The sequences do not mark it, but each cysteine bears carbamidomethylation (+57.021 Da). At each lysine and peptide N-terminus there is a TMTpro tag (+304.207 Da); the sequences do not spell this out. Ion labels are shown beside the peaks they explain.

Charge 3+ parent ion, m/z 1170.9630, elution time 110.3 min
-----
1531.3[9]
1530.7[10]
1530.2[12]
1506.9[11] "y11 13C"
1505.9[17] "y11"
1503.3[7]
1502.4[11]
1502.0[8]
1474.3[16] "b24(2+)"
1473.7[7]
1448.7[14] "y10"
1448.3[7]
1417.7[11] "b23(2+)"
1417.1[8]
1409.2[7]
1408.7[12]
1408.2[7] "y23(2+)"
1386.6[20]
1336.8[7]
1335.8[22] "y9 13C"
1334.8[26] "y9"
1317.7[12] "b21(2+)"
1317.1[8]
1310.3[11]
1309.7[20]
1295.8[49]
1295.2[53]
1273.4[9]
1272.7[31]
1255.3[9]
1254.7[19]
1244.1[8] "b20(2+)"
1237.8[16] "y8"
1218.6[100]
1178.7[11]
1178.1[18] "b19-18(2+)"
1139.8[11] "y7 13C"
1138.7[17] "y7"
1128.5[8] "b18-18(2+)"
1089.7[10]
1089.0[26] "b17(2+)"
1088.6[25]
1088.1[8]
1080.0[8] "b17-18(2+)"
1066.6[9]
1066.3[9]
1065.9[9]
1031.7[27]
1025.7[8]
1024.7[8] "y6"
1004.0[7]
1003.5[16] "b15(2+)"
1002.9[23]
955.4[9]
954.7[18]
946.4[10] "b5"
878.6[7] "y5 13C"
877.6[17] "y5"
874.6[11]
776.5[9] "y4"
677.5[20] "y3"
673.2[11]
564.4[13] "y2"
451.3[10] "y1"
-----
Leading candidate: EN(+0.98)FLHMSVQSDDALLGNPVNFTVILK (0.50) / ENFLHMSVQSDDALLGN(+0.98)PVNFTVILK (0.25) / ENFLHMSVQ(+0.98)SDDALLGNPVNFTVILK (0.05)
The fragments leave the site open.

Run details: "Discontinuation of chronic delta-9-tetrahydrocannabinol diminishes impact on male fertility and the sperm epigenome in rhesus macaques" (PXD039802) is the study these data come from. Organism of origin: Macaca mulatta. Sample conditions: run type: fraction series; material: seminal fluid; mixed conditions: pre-THC, moderate THC, heavy THC and post-discontinuation samples plus pooled reference. Digestion enzyme: trypsin. Instrument for these spectra: Orbitrap Fusion. Fragment masses are of low resolution, good to about 0.5 m/z.